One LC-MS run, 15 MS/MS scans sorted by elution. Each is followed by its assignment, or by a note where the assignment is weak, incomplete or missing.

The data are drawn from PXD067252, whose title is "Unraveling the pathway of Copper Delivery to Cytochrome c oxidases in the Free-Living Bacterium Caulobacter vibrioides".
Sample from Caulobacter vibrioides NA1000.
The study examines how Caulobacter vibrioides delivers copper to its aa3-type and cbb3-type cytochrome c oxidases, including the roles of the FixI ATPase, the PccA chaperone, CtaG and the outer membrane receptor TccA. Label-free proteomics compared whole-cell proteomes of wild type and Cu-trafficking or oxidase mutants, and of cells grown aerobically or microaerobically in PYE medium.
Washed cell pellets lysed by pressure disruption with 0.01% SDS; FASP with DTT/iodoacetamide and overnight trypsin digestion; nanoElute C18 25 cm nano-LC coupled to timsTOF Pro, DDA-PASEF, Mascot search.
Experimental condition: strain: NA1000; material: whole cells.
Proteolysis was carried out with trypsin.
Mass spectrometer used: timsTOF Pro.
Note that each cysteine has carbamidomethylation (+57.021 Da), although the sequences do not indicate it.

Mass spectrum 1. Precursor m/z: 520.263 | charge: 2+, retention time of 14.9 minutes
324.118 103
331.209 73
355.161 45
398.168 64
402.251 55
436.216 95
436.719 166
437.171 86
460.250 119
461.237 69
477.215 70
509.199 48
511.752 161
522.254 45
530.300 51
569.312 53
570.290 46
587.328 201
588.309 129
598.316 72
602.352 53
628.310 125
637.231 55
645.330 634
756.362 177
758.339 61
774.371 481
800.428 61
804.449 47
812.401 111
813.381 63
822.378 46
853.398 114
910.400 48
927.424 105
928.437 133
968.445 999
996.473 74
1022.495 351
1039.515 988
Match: VS(-18.01)PEGQEGVR
Match confidence: 85%
Ions assigned:
331.21,y3
460.25,y4
588.31,y5
645.33,y6
774.37,y7
436.22,y8(2+)
628.31,y6-NH3
756.36,y7-H2O
511.75,parent-NH3(2+)
1039.52,parent

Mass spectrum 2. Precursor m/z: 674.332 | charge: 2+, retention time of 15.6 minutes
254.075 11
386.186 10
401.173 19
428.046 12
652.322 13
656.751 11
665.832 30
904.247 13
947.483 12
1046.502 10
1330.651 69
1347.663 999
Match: REDGSNTGSGLVR
Match confidence: 50%
Ions assigned:
947.48,y10
401.17,b3
665.83,parent-NH3(2+)
1347.66,parent

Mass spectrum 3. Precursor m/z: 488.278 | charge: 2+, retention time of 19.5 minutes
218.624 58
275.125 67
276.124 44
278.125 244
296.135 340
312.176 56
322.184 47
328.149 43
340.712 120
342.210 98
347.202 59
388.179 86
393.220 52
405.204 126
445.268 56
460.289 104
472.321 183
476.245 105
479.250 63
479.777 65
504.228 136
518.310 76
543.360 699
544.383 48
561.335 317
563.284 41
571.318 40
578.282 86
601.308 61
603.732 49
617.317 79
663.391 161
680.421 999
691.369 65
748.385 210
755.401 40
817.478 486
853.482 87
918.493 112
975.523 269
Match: SAHHAIALR
Match confidence: 99%
Ions assigned:
472.32,y4
543.36,y5
680.42,y6
340.71,y6(2+)
817.48,y7
296.14,b3
504.23,b5
617.32,b6
342.21,y3-NH3
663.39,y6-NH3
278.13,b3-H2O
275.13,internal HH

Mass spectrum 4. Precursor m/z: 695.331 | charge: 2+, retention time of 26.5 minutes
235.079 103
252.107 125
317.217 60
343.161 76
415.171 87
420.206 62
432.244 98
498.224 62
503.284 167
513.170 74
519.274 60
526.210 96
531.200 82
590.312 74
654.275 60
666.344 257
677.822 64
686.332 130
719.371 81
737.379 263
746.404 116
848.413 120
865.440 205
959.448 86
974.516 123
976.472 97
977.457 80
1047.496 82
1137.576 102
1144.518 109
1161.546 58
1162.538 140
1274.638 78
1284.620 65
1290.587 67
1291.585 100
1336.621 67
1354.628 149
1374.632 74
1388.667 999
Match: VENAE(-18.01)QAYADAVK
Match confidence: 90%
Ions assigned:
317.22,y3
432.24,y4
503.28,y5
666.34,y6
737.38,y7
865.44,y8
976.47,y9
1047.50,y10
1161.55,y11
1290.59,y12
343.16,b3
719.37,y7-H2O
848.41,y8-NH3
959.45,y9-NH3
1144.52,y11-NH3
686.33,parent-H2O(2+)
1291.59,y12 iso1

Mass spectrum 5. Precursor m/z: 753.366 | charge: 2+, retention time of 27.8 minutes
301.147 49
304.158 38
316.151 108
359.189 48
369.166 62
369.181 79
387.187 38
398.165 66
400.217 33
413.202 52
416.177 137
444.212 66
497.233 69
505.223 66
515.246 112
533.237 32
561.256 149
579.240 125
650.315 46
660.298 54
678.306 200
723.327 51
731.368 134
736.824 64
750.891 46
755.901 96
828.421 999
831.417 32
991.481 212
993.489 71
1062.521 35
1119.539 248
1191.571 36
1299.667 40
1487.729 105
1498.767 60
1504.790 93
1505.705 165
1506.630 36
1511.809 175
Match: VDTAGAYPGLGAEER
Match confidence: 99%
Ions assigned:
304.16,y2
561.26,y5
731.37,y7
828.42,y8
991.48,y9
1062.52,y10
1119.54,y11
316.15,b3
387.19,b4
444.21,b5
515.25,b6
678.31,b7
416.18,y3-NH3
369.18,b4-H2O
497.23,b6-H2O
660.30,b7-H2O
359.19,a4
650.32,a7

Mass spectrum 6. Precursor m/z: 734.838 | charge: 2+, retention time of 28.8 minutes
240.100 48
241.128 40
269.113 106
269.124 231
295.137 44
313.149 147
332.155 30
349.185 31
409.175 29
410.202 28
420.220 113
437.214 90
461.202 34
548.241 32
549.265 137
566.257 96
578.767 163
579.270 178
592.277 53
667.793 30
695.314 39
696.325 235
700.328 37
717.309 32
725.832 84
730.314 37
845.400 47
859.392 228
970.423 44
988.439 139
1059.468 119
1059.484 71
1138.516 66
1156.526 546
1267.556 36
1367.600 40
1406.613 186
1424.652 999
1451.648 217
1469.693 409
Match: TT(-18.01)QPAEYFEASSR
Match confidence: 50%
Other contenders: T(-18.01)TQPAEYFEASSR (35%)
Positional isomers that this scan does not fully resolve.
Ions assigned for the leading candidate:
349.19,y3
420.22,y4
549.27,y5
696.33,y6
859.39,y7
988.44,y8
1059.47,y9
1156.53,y10
578.77,y10(2+)
1367.60,y12
313.15,b3
410.20,b4
332.16,y3-NH3
970.42,y8-H2O
1138.52,y10-H2O
1267.56,y11-NH3
295.14,b3-H2O
592.28,b6-H2O
725.83,parent-H2O(2+)
461.20,internal PAEY
579.27,y10(2+) iso1

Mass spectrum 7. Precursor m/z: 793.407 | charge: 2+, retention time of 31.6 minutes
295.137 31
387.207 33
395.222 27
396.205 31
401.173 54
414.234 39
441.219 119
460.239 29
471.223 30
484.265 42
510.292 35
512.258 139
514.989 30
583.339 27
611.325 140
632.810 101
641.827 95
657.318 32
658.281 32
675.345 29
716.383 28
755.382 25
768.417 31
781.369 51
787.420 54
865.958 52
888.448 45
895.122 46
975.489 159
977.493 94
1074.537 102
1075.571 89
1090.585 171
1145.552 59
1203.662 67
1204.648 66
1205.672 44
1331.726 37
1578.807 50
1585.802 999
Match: GFVHAVSTAQAVQDR
Match confidence: 90%
Ions assigned:
787.42,y7
888.45,y8
975.49,y9
1074.54,y10
641.83,y12(2+)
441.22,b4
512.26,b5
611.33,b6
401.17,y3-NH3
632.81,y12-H2O(2+)
484.27,a5
1585.80,parent

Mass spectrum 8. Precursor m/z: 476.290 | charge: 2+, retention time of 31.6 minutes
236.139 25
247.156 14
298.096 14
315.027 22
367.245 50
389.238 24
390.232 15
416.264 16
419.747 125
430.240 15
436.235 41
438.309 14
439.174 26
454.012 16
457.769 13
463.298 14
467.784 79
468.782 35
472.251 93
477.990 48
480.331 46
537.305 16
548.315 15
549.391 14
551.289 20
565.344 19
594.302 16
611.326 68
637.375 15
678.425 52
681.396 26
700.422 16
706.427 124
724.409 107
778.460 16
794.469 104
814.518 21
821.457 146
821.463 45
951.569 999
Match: IPIRPEAR
Match confidence: 98%
Ions assigned:
472.25,y4
419.75,y7(2+)
480.33,b4
706.43,b6
389.24,b7(2+)
611.33,y5-NH3
724.41,y6-NH3
821.46,y7-NH3
463.30,b4-NH3
467.78,parent-NH3(2+)
367.25,internal PIR

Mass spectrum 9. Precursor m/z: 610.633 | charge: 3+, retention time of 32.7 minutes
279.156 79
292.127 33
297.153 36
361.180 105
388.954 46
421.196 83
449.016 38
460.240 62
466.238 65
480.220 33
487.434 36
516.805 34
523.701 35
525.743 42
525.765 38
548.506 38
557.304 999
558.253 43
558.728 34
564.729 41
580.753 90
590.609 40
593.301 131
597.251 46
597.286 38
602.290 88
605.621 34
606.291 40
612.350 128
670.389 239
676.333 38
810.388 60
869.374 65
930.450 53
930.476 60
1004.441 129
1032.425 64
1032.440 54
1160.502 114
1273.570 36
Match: NEIHPDYYQIPVADR
Match confidence: 90%
Ions assigned:
361.18,y3
557.30,y5
279.16,y5(2+)
670.39,y6
869.37,b7
1032.44,b8
1160.50,b9
580.75,b9(2+)
1273.57,b10
1004.44,a8
292.13,internal YQ

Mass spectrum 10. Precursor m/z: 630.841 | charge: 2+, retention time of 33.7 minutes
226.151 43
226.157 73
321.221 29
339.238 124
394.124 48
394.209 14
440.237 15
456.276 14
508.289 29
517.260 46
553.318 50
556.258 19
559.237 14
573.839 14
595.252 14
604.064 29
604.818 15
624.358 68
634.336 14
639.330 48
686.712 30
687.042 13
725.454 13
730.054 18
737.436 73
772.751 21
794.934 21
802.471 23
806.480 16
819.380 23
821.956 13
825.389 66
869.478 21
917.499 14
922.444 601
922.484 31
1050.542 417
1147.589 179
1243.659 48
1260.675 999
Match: LPKPGEMSFVR
Match confidence: 99%
Ions assigned:
508.29,y4
639.33,y5
825.39,y7
922.44,y8
1050.54,y9
1147.59,y10
339.24,b3
517.26,y9-NH3(2+)
1260.68,parent

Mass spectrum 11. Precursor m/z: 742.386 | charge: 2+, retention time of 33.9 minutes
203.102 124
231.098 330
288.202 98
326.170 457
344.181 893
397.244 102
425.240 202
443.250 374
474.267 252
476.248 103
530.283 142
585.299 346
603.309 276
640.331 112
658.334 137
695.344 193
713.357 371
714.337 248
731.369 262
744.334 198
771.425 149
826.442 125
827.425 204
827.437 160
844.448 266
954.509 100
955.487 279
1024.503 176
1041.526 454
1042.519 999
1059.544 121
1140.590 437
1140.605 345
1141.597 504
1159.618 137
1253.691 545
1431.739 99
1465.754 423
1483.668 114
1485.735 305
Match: TELVSQLQE(-18.01)GEIR
Match confidence: 65%
Other contenders: TELVS(-18.01)QLQEGEIR (10%)
Positional isomers that this scan does not fully resolve.
Ions assigned for the leading candidate:
288.20,y2
474.27,y4
585.30,y5
713.36,y6
826.44,y7
954.51,y8
1041.53,y9
1140.61,y10
1253.69,y11
231.10,b2
344.18,b3
443.25,b4
530.28,b5
658.33,b6
771.43,b7
695.34,y6-H2O
1024.50,y9-NH3
326.17,b3-H2O
425.24,b4-H2O
640.33,b6-H2O
203.10,a2

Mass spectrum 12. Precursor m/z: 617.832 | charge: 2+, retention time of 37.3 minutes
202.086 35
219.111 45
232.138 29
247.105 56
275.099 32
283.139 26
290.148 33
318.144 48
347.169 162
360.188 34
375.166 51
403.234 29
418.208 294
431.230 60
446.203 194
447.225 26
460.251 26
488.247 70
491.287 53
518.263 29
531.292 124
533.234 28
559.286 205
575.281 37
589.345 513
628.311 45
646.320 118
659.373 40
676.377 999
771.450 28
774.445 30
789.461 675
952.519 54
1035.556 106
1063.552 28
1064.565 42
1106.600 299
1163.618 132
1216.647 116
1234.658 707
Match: AGAT(-18.01)YISPFIGR
Match confidence: 90%
Ions assigned:
232.14,y2
589.35,y5
676.38,y6
789.46,y7
952.52,y8
1035.56,y9
1106.60,y10
1163.62,y11
283.14,b4
446.20,b5
559.29,b6
646.32,b7
771.45,y7-H2O
628.31,b7-H2O
418.21,a5
531.29,a6
1234.66,parent
219.11,internal T(-18.01)Y-CO
247.11,internal T(-18.01)Y
318.14,internal AT(-18.01)Y
360.19,internal T(-18.01)YI
375.17,internal GAT(-18.01)Y
431.23,internal AT(-18.01)YI
447.23,internal T(-18.01)YIS

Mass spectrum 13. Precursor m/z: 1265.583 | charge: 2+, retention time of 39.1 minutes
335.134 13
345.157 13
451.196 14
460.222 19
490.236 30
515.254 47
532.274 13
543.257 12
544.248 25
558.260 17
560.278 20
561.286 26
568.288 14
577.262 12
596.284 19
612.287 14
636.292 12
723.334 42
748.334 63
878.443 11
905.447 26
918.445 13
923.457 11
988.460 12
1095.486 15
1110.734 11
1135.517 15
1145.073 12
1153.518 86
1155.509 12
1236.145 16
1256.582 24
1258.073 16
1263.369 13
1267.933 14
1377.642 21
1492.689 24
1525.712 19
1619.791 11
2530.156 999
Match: NGAVFAYSIDDPQFSAVGGGSNSNR
Match confidence: 90%
Ions assigned:
490.24,y4
577.26,y5
748.33,y8
918.45,y10
1377.64,y14
1492.69,y15
560.28,b6
723.33,b7
923.46,b9
1153.52,b11
1525.71,b14
988.46,y11-NH3
543.26,b6-NH3
905.45,b9-H2O
1135.52,b11-H2O
1256.58,parent-H2O(2+)
2530.16,parent
460.22,internal PQFS

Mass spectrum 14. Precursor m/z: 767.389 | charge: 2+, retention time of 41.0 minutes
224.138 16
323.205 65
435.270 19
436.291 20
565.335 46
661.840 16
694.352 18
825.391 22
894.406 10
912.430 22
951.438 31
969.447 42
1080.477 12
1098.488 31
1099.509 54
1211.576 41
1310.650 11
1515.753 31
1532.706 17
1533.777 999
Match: no confident match

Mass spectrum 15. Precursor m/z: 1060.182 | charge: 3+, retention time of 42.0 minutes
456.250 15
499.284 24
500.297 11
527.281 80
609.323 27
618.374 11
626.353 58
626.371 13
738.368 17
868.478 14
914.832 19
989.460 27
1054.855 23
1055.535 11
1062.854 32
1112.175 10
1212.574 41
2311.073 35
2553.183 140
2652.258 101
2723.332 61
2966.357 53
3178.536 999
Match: LVENAVELDDDAMEAYLGGEEPSIETIKK
Match confidence: 90%
Ions assigned:
618.37,y5
2311.07,y21
1212.57,y22(2+)
2553.18,y23
2652.26,y24
2723.33,y25
2966.36,y27
989.46,y27(3+)
456.25,b4
527.28,b5
626.35,b6
868.48,b8
609.32,b6-NH3
738.37,b7-NH3
499.28,a5
3178.54,parent